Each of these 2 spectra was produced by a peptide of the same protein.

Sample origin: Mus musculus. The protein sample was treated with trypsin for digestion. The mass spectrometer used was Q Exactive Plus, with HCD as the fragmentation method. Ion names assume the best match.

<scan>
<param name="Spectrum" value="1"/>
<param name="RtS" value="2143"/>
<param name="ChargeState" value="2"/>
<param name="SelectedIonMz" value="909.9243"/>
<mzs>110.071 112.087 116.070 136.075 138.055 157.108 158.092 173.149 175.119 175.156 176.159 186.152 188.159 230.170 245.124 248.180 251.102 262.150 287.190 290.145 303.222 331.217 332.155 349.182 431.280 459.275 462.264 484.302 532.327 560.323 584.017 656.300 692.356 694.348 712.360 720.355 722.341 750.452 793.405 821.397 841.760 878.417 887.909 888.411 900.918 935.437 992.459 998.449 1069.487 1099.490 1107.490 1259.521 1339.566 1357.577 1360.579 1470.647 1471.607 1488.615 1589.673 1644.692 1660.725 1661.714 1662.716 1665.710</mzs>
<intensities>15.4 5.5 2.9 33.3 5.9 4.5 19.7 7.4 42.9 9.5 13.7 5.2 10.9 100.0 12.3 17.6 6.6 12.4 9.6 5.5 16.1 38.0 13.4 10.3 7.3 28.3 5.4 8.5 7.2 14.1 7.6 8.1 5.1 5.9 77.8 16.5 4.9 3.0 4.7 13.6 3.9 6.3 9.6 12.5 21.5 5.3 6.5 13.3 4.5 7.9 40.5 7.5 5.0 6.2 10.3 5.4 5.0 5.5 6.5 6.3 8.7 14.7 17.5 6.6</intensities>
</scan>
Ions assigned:
mz,ion
175.119,y1+ +R
262.150,y2+ +S
349.182,y3+ +S
462.264,y4+ +L
712.360,y6+ +YS
998.449,y10+
1099.490,y11+ +T
1259.521,y12+ +C[+57.0215]
1360.579,y13+ +T
1488.615,y14+ +Q
331.217,b1+ +[+229.1629]-T
459.275,b2+ +Q
560.323,b3+ +T
720.355,b4+ +C[+57.0215]
821.397,b5+ +T
878.417,b6+ +G
935.437,b7+ +G
992.459,b8+ +G
1107.490,b9+ +D
1357.577,b11+ +YS
1470.647,b12+ +L
157.108,y1-H2O+
158.092,y1-NH3+
245.124,y2-NH3+
332.155,y3-NH3+
694.348,y6-H2O+
1471.607,y14-NH3+
1339.566,b11-H2O+
303.222,a1+
431.280,a2+
532.327,a3+
692.356,a4+
793.405,a5+
900.918,precursor-H2O++
251.102,int(YS)
112.087,imm. R-NH3
136.075,imm. Y
230.170,intact tag
Peptide candidates:
  [+229.1629]-TQTC[+57.0215]TGGGDYSLSSR	high, 99%

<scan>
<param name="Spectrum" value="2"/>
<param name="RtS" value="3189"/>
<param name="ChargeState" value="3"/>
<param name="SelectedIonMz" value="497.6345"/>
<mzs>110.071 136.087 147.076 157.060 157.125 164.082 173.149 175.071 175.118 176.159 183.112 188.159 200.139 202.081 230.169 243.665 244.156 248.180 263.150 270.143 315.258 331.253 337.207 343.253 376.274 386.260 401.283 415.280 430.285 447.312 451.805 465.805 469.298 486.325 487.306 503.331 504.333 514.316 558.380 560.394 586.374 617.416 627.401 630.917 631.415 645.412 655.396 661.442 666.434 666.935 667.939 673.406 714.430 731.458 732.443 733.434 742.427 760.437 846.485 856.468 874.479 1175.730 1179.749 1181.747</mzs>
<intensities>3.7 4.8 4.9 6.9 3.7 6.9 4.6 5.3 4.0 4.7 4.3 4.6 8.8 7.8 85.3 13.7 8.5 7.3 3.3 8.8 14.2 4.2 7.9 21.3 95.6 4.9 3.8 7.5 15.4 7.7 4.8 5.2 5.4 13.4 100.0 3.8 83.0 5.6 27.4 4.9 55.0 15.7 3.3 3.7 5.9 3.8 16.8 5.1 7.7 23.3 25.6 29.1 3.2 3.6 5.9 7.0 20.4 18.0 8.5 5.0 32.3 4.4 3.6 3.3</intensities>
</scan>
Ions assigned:
mz,ion
376.274,y1+ +K[+229.1629]
504.333,y2+ +Q
617.416,y3+ +I
731.458,y4+ +N
343.253,b1+ +[+229.1629]-L
430.285,b2+ +S
487.306,b3+ +G
586.374,b4+ +V
673.406,b5+ +S
760.437,b6+ +S
874.479,b7+ +N
486.325,y2-H2O+
244.156,y2-NH3++
714.430,y4-NH3+
469.298,b3-H2O+
655.396,b5-H2O+
742.427,b6-H2O+
856.468,b7-H2O+
315.258,a1+
558.380,a4+
645.412,a5+
732.443,a6+
846.485,a7+
147.076,int(SS-CO)
157.060,int(SS-H2O)
175.071,int(SS)
202.081,int(SN)
230.169,intact tag
Peptide candidates:
  [+229.1629]-LSGVSSNIQK[+229.1629]	high, 99%

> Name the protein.
Rho GTPase-activating protein 30 (Arhgap30, Q640N3).

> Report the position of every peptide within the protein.
LSGVSSNIQK (56-65), TQTCTGGGDYSLSSR (1018-1032).

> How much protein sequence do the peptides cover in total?
A total of 25 of 1101 residues (2%).